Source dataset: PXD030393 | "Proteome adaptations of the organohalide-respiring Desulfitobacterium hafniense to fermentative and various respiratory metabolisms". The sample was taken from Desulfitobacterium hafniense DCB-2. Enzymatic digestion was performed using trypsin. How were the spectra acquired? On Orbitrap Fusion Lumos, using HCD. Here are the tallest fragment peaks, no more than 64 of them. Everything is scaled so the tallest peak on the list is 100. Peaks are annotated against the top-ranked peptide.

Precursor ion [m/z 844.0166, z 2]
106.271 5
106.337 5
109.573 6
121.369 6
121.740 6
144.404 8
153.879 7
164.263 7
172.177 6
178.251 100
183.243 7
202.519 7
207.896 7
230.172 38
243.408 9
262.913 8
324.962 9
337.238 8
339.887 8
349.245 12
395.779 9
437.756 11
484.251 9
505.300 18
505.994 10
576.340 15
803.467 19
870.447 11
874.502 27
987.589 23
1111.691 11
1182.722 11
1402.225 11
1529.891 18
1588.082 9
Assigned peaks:
  230.17 whole tag
  874.50 b6
  987.59 b7
  803.47 b5
  505.30 b2
  576.34 b3
  349.25 a1
  1182.72 y11
  1111.69 y10
Candidates:
* (+229.16)-FQAVQALILTPTR: strong
Calculated mass: 1686.0031 Da
Precursor mass error: +9.2 ppm
Backbone bonds with an ion: 5 of 12
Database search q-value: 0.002
Precursor neutral mass: 1686.019 Da